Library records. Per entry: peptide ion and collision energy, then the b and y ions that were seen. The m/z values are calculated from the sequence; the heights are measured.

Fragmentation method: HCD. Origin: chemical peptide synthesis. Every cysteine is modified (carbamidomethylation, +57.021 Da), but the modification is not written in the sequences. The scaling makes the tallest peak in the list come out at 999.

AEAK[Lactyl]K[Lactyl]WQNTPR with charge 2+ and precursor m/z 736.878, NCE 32
175.119 83 y1+
201.087 488 b2+
272.124 144 b3+
272.172 703 y2+
308.164 4 y5++
373.219 205 y3+
401.204 205 y6++
472.240 393 b4+
487.262 313 y4+
501.262 20 y7++
601.320 146 y8++
615.321 520 y5+
636.838 17 y9++
672.356 89 b5+
801.400 999 y6+
858.436 54 b6+
986.494 18 b7+
1001.516 751 y7+
1100.537 7 b8+
1201.632 206 y8+
1272.670 266 y9+
1401.712 3 y10+

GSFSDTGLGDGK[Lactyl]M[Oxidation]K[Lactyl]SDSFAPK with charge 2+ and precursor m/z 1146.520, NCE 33
147.113 222 y1+
244.166 999 y2+
315.203 329 y3+
462.271 95 y4+
549.303 244 y5+
595.236 76 b6+
652.257 75 b7+
664.330 110 y6+
751.362 301 y7+
951.478 209 y8+
1098.514 252 y9+
1355.651 194 y11+
1470.678 72 y12+
1527.700 413 y13+
1697.805 79 y15+

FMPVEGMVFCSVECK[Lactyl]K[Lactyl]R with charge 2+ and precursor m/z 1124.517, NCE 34
175.119 999 y1+
279.116 380 b2+
375.235 208 y2+
575.351 219 y3+
661.301 231 b6+
792.342 127 b7+